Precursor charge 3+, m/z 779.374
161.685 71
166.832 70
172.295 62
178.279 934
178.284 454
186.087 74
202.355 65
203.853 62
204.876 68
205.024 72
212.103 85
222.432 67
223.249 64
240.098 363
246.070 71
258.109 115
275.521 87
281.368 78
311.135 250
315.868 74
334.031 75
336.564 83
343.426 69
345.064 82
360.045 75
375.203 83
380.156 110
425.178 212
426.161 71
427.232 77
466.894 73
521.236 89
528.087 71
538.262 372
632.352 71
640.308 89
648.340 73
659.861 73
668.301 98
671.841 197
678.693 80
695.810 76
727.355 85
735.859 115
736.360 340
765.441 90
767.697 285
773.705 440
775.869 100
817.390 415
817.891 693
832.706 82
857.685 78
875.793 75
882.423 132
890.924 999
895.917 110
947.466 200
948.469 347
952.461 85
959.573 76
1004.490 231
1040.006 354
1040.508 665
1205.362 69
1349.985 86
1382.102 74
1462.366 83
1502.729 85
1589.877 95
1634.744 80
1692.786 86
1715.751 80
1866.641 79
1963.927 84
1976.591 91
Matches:
1) EQANLFYEYEDERFLIEK (90%)
Modifications: none
Formula: C107H154N24O35
Backbone bonds with an ion: 7 of 17
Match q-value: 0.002
Source protein: Putative cysteine ligase BshC (bshC, P55342)
Location: 280-297
Organism: Bacillus subtilis
Fragment assignments: 890.92 (y13++); 817.89 (y12++ M+1); 1040.51 (y16++ M+1); 773.71 (precursor-NH3+++); 817.39 (y12++); 538.26 (b5-H2O); 240.10 (b2-H2O); 1040.01 (y16++); 736.36 (y17+++); 311.14 (b3-H2O); 1004.49 (y15++); 425.18 (b4-H2O); 947.47 (y14++); 735.86 (y11++); 258.11 (b2); 375.20 (int. NLF); 427.23 (int. QANL); 426.16 (b4-NH3)

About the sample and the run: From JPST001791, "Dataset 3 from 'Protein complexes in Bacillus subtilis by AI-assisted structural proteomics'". Biological source: Bacillus subtilis subsp. subtilis str. 168. Experimental condition: strain: 168; material: cells, soluble proteome; treatment: in-cell crosslinking with DSSO; extract: crosslinked peptides enriched by cation exchange and size exclusion chromatography. The protease used was trypsin. Instrument = Orbitrap Fusion Lumos.